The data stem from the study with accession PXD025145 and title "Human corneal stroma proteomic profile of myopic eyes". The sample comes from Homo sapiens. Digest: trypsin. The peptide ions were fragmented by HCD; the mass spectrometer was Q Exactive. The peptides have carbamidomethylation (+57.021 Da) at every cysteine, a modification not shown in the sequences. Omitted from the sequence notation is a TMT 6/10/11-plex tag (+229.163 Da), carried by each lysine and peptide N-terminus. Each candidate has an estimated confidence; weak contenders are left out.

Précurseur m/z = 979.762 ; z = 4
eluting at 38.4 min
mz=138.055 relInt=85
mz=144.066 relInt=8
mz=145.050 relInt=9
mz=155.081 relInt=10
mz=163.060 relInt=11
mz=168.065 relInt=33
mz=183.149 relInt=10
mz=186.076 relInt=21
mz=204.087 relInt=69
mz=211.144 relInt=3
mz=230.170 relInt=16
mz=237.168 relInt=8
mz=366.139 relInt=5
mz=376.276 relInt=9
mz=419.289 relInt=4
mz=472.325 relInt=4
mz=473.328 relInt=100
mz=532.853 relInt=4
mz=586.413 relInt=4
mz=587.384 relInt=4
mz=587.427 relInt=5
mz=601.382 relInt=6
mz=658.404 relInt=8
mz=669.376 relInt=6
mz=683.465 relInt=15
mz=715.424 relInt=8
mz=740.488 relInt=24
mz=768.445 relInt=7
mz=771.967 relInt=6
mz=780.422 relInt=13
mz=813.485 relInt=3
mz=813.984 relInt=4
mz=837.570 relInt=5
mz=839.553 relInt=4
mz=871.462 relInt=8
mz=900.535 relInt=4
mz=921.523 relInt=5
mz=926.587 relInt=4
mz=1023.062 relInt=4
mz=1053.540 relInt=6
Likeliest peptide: unidentified
Neutral mass: 3915.019 Da